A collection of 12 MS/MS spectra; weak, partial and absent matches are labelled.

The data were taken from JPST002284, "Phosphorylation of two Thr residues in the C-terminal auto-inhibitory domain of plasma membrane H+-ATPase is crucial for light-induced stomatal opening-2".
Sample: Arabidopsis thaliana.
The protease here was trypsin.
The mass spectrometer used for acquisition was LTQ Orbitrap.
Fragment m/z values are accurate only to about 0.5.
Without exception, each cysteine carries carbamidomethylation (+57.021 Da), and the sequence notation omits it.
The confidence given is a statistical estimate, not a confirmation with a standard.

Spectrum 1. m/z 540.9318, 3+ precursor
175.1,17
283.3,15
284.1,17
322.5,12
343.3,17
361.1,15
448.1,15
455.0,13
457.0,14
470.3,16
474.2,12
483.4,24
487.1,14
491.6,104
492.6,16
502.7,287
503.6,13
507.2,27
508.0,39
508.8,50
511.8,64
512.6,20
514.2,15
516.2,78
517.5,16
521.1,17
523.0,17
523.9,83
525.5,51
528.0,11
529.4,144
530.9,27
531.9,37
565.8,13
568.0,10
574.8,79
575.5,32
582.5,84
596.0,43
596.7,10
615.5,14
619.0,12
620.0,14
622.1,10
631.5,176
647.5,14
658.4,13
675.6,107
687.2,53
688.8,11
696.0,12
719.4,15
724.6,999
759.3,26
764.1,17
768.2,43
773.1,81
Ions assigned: -
Candidates: unidentified

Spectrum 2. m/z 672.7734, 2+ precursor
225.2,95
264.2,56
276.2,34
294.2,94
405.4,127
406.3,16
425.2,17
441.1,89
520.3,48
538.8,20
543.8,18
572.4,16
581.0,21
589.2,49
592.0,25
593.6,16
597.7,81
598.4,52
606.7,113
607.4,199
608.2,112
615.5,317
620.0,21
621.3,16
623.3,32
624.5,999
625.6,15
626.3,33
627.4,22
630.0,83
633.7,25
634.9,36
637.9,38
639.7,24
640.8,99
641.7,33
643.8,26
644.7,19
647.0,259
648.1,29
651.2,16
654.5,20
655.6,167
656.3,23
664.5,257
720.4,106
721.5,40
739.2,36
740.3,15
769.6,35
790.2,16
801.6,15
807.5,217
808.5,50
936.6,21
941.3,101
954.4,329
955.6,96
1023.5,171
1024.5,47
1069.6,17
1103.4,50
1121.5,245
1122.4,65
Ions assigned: -
Candidates: no peptide assigned

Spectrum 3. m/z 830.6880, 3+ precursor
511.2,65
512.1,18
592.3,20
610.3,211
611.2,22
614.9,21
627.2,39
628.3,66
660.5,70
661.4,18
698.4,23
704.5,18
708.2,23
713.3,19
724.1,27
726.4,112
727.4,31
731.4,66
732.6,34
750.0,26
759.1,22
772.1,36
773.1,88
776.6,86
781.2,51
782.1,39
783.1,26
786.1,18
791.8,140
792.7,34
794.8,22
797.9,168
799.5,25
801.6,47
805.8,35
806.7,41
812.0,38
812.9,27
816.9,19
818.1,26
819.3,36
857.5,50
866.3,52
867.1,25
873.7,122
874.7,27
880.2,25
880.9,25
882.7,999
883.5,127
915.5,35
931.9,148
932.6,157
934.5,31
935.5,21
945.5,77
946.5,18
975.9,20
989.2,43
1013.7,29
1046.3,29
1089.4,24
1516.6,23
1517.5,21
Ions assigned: y_15(2+) (882.7), y_17(2+) +M[+15.9949]N (1013.7), b_6 (726.4), b_6-H3PO4 (628.3), b_6-H2O (708.2), b_14-H3PO4(2+) (773.1), b_6 M+1 (727.4)
Candidates:
1. IAIS[+79.9663]M[+15.9949]NESETGFVS[+79.9663]STEVEKR (15%)
2. IAIS[+79.9663]M[+15.9949]NESETGFVSS[+79.9663]TEVEKR (15%)
3. IAIS[+79.9663]M[+15.9949]NESET[+79.9663]GFVSSTEVEKR (10%)
4. IAIS[+79.9663]M[+15.9949]NESETGFVSST[+79.9663]EVEKR (5%)
5. something unlisted (55%)
Positional isomers that this scan does not fully resolve.

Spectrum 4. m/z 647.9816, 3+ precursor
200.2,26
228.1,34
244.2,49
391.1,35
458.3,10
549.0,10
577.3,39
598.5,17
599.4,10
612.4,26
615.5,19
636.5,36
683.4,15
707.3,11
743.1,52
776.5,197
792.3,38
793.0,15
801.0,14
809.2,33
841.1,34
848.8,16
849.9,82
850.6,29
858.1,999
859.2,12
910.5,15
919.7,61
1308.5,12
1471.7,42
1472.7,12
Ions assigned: y_2 +PK (244.2), y_14(2+) (776.5), y_15(2+) +Y (858.1), b_2 +NL (228.1), b_3 +Y (391.1), b_13(2+) (743.1), b_14(2+) +V (792.3), y_15-H3PO4(2+) (809.2), b_15-H2O(2+) (841.1), a_2 (200.2), b_15(2+) or b_16-H3PO4(2+) (849.9)
Candidates:
1. NLYGEVIGTRT[+79.9663]EAVDPK (50%)
2. NLYGEVIGT[+79.9663]RTEAVDPK (50%)
Positional isomers that this scan does not fully resolve.

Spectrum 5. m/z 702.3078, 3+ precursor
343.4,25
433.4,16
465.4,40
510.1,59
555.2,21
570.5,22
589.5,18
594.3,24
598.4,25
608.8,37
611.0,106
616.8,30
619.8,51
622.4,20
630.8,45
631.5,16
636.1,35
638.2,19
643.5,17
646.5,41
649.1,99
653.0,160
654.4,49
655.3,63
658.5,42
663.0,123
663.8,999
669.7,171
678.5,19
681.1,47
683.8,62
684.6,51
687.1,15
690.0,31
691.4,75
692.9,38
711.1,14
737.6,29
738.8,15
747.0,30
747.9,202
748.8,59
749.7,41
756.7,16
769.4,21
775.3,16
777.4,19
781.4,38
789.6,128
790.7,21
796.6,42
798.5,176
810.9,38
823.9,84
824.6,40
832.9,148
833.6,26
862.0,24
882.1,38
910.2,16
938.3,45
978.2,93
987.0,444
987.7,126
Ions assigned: y_4 (510.1), y_5 +T (611.0), y_7 +GL (781.4), b_10(2+) (598.4), b_11(2+) +E (663.0), b_12(2+) +G (691.4), b_13(2+) +L (747.9), b_14(2+) +T (798.5), b_17(2+) +S[+79.9663]PI (987.0), b_14-H2O(2+) (789.6), b_15-H3PO4(2+) (832.9), precursor-H3PO4(3+) (669.7)
Candidates:
1. HQPLHSLS[+79.9663]SQEGLTS[+79.9663]PIN (45%)
2. HQPLHSLSS[+79.9663]QEGLTS[+79.9663]PIN (35%)
3. something unlisted (20%)
Positional isomers that this scan does not fully resolve.

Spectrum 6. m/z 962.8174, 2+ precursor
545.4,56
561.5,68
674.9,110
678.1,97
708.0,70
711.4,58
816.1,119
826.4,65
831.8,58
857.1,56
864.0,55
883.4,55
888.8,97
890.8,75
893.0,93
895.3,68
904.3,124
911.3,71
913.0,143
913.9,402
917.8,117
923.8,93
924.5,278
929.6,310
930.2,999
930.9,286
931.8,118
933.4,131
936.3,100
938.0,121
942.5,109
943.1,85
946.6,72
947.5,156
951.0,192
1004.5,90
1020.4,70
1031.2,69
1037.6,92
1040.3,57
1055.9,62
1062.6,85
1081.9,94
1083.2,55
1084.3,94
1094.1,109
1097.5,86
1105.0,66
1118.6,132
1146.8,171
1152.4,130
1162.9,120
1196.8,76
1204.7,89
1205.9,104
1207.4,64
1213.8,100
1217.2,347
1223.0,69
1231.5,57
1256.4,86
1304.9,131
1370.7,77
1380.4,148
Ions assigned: y_5 (708.0), y_7 +EV (936.3), y_9 +DT (1152.4), b_10 (1217.2), b_11 +Y (1380.4), b_9-H3PO4 (1020.4), precursor-H3PO4(2+) (913.9)
Candidates:
1. T[+79.9663]FDELSDTEVYEDS[+79.9663]D (45%)
2. TFDELS[+79.9663]DTEVYEDS[+79.9663]D (35%)
3. something unlisted (20%)
Positional isomers that this scan does not fully resolve.
Protein match: Eukaryotic peptide chain release factor subunit 1-2 (ERF1-2, Q9LPV8)

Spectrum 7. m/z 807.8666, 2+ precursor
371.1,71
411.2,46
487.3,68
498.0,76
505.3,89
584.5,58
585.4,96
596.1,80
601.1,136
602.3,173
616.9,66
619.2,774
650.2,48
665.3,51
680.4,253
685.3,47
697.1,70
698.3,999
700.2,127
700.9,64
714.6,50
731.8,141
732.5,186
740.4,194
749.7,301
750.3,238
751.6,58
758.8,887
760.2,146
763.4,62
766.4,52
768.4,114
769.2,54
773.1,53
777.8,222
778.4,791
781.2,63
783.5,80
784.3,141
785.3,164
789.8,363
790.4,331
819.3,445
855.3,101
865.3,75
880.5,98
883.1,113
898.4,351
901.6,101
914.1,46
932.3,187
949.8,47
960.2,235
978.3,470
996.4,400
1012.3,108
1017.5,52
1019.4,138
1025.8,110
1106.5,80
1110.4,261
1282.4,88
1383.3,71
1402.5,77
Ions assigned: y_5 (505.3), y_6 +N (619.2), y_7 +I (732.5), y_8 +S (819.3), y_9 +L (932.3), y_10 +S (1019.4), y_11 +S (1106.5), y_13 +S[+79.9663]E (1402.5), b_5 (596.1), b_8 +SLS (883.1), b_9 +I (996.4), b_10 +N (1110.4), b_12 +GD (1282.4), y_6-H2O (601.1), y_6-NH3 (602.3), b_4-H3PO4 (411.2), b_5-H3PO4 (498.0), b_6-H3PO4 (585.4), b_6-H2O (665.3), b_7-H3PO4 (698.3), b_8-H3PO4 (785.3), b_8-H2O (865.3), b_9-H3PO4 (898.4), b_9-H2O (978.3), b_10-H3PO4 (1012.3), a_8 (855.3), precursor-H3PO4(2+) (758.8)
Candidates:
1. IVS[+79.9663]ESSLSINGDTNV (85%)
2. IVSES[+79.9663]SLSINGDTNV (10%)
Positional isomers that this scan does not fully resolve.
Calculated mass: 1613.7186 Da; Intensity explained: 57%; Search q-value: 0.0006

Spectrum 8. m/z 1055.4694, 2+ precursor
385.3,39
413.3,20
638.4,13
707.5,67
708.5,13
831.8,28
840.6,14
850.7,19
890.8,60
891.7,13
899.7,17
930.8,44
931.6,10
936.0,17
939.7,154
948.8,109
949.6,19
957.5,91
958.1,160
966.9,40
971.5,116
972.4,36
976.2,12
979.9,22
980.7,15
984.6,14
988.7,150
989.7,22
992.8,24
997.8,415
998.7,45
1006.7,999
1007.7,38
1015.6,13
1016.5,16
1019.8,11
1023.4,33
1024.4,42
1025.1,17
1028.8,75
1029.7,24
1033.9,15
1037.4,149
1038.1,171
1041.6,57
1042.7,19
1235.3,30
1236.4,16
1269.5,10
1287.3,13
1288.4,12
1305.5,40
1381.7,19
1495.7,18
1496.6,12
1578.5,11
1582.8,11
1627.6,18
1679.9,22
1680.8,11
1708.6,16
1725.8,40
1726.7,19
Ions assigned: y_4 (413.3), y_13 (1305.5), y_16 +PRS[+79.9663] (1725.8), b_3 +RVE (385.3), y_11-H2O (1023.4), y_11-NH3 (1024.4), b_6-H3PO4 (707.5), b_8-H3PO4 (971.5), b_10-H2O (1235.3), b_15-H2O (1679.9), b_17-H2O(2+) (939.7), precursor-H3PO4(2+) (1006.7), b_6-H3PO4 M+1 (708.5), b_8-H3PO4 M+1 (972.4), y_16 M+1 (1726.7)
Candidates:
1. RVEPRS[+79.9663]PS[+79.9663]PSGANTTPTPV (65%)
2. RVEPRS[+79.9663]PSPS[+79.9663]GANTTPTPV (10%)
3. RVEPRS[+79.9663]PSPSGANTT[+79.9663]PTPV (5%)
4. something unlisted (20%)
Positional isomers that this scan does not fully resolve.

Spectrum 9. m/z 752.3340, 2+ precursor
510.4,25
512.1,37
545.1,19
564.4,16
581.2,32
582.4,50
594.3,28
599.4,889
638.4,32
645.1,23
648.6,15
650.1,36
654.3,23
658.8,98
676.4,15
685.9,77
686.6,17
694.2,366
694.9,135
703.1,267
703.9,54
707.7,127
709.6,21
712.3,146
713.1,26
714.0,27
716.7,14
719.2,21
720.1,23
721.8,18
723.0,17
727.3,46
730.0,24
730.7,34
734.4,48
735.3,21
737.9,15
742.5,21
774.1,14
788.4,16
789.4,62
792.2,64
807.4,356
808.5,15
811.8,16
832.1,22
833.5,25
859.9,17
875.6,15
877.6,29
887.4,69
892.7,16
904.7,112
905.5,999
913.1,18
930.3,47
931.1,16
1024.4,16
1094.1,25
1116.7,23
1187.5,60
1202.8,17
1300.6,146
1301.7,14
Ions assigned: y_6 (599.4), y_7 +I (712.3), b_4 (512.1), b_6 +S[+79.9663]L (792.2), b_7 +I (905.5), b_10 +PNA (1187.5), b_11 +L (1300.6), b_12(2+) +N (707.7), y_6-NH3 (582.4), b_5-H3PO4 (581.2), b_6-H3PO4 (694.2), b_7-H3PO4 (807.4), b_7-H2O (887.4), b_12-H3PO4(2+) (658.8), precursor-H3PO4(2+) (703.1), b_7-H3PO4 M+1 (808.5), b_11 M+1 (1301.7)
Candidates:
1. ST[+79.9663]RSS[+79.9663]LIPNALNA (30%)
2. ST[+79.9663]RS[+79.9663]SLIPNALNA (20%)
3. S[+79.9663]TRSS[+79.9663]LIPNALNA (20%)
4. S[+79.9663]TRS[+79.9663]SLIPNALNA (15%)
5. something unlisted (15%)
Positional isomers that this scan does not fully resolve.

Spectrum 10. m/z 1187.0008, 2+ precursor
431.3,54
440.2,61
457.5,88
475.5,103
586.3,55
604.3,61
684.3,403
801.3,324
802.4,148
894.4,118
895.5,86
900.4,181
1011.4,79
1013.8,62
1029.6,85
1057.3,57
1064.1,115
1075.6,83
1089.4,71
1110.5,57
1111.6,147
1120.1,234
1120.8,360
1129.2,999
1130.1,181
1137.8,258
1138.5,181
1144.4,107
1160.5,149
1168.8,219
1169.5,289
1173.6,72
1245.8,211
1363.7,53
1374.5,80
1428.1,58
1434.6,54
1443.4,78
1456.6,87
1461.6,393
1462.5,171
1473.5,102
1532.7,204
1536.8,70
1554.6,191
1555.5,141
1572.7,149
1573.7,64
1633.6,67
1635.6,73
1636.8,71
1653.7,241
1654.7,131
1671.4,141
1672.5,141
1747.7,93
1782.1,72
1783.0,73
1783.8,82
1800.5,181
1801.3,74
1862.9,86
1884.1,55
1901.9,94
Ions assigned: y_7 (801.3), y_8 +V (900.4), y_9 +E (1029.6), y_10 +D (1144.4), y_12 +ET (1374.5), y_13 +S (1461.6), y_14 +A (1532.7), y_15 +T (1633.6), y_16 +N (1747.7), y_17 +D (1862.9), y_19(2+) +TY (1064.1), b_13 (1473.5), b_14 +V (1572.7), b_17 +VET (1901.9), y_6-H3PO4 (604.3), y_6-H2O (684.3), y_9-H2O (1011.4), y_13-H3PO4 (1363.7), y_14-H3PO4 (1434.6), b_8-H2O (894.4), b_10-H2O (1110.5), b_13-NH3 (1456.6), b_14-H2O (1554.6), b_15-H2O (1653.7), b_8-H2O M+1 (895.5), y_13 M+1 (1462.5), b_14-H2O M+1 (1555.5), b_14 M+1 (1573.7)
Candidates:
1. VFTYDNTASETDEVVETS[+79.9663]TGK (60%)
2. VFTYDNTASETDEVVETST[+79.9663]GK (35%)
3. VFTYDNTASETDEVVET[+79.9663]STGK (5%)
Positional isomers that this scan does not fully resolve.
Protein match: Zinc finger CCCH domain-containing protein 33 (ZFN1, Q8GXX7)

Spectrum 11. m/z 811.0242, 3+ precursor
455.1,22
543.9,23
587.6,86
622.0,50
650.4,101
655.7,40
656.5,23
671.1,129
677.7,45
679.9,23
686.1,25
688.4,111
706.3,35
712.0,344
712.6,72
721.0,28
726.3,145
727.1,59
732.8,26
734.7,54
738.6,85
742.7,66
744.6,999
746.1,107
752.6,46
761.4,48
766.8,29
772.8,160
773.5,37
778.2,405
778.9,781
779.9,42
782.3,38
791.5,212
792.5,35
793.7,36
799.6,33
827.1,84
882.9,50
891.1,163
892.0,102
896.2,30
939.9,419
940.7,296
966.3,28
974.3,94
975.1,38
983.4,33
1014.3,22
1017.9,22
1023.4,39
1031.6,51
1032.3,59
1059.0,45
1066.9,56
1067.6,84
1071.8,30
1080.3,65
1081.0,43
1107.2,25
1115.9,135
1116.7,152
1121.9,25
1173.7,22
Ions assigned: y_12(2+) (671.1), y_14(2+) +LQ (791.5), y_15(2+) +A (827.1), y_17(2+) +PE (939.9), y_18(2+) +S[+79.9663] (1023.4), y_20(2+) +AN (1115.9), b_6 (650.4), y_17-H3PO4(2+) (891.1), y_18-H3PO4(2+) (974.3), y_19-H3PO4(2+) (1031.6), y_20-H3PO4(2+) (1066.9), y_20-H3PO4(3+) (712.0), y_13-NH3(2+) or y_13-H2O(2+) (726.3), y_20(3+) or b_15-H3PO4(2+) (744.6), precursor-H3PO4(3+) (778.2)
Candidates:
1. TVANS[+79.9663]PEALQSPHSSES[+79.9663]AFALK (60%)
2. TVANS[+79.9663]PEALQSPHSS[+79.9663]ESAFALK (15%)
3. TVANS[+79.9663]PEALQS[+79.9663]PHSSESAFALK (10%)
4. TVANS[+79.9663]PEALQSPHS[+79.9663]SESAFALK (10%)
Positional isomers that this scan does not fully resolve.

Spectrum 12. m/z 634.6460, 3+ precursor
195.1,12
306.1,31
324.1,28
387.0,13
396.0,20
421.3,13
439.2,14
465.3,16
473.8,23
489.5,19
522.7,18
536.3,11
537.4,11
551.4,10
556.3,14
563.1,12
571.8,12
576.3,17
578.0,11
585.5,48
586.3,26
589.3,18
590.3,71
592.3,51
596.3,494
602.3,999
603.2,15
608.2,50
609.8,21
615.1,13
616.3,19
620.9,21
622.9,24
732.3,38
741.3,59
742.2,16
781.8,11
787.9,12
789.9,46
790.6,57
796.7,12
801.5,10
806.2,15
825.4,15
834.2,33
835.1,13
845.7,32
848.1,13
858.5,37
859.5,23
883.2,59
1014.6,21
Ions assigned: y_9 (858.5), y_12(2+) +KSS[+79.9663] (620.9), y_15(2+) +PLK (789.9), y_17(2+) +GE (883.2), b_3 +HGE (324.1), b_7 (790.6), y_11-H3PO4 (1014.6), y_17-H3PO4(2+) (834.2), b_3-H2O (306.1), b_9-H3PO4(2+) (473.8), precursor-H3PO4(3+) (602.3)
Candidates:
1. HGEPLKKSS[+79.9663]GPQSGGVTR (65%)
2. HGEPLKKS[+79.9663]SGPQSGGVTR (30%)
Positional isomers that this scan does not fully resolve.